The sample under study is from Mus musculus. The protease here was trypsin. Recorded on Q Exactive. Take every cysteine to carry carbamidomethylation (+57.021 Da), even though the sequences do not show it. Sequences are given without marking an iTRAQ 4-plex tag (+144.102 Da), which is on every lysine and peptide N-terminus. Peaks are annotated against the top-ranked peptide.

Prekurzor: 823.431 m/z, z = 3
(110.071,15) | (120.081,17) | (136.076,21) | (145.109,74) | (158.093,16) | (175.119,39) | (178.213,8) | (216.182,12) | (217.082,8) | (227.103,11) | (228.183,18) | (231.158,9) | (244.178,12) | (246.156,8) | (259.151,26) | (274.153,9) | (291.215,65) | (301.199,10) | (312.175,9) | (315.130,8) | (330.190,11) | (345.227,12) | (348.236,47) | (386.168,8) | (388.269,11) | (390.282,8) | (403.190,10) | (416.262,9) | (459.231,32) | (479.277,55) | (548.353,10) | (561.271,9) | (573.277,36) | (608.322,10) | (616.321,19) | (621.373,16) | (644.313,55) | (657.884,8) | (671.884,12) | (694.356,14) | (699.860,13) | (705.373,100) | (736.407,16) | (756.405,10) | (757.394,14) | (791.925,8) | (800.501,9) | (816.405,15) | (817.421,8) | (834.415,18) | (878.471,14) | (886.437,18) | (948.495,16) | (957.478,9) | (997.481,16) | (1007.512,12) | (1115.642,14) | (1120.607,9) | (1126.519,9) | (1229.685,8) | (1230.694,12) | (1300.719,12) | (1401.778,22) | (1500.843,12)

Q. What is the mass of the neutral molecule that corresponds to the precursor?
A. The expression (m/z − 1.00728) × 3 evaluates to 2467.271 Da.

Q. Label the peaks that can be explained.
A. 291.215: y1 +K, 348.236: y2 +G, 479.277: y3 +M, 608.322: y4 +E, 705.373: y5 +P, 834.415: y6 +E, 997.481: y7 +Y, 1126.519: y8 +E, 699.860: y9 2+ +K, 756.405: y10 2+ +L, 791.925: y11 2+ +A, 948.495: y14 2+ +AIE, 259.151: b1 +N, 330.190: b2 +A, 459.231: b3 +E, 573.277: b4 +N, 644.313: b5 +A, 757.394: b6 +I, 886.437: b7 +E, 957.478: b8 +A, 671.884: b10 2+ +LK, 736.407: b11 2+ +E, 816.405: y6-H2O, 312.175: b2-H2O, 231.158: a1, 616.321: a5, 817.421: p-H2O 3+, 227.103: EP internal, 315.130: AEN internal, 386.168: AENA internal, 694.356: KEYE internal, 136.076: imm(Y), 145.109: cleaved tag

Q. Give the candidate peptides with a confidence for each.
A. NAENAIEALKEYEPEMGK (99%)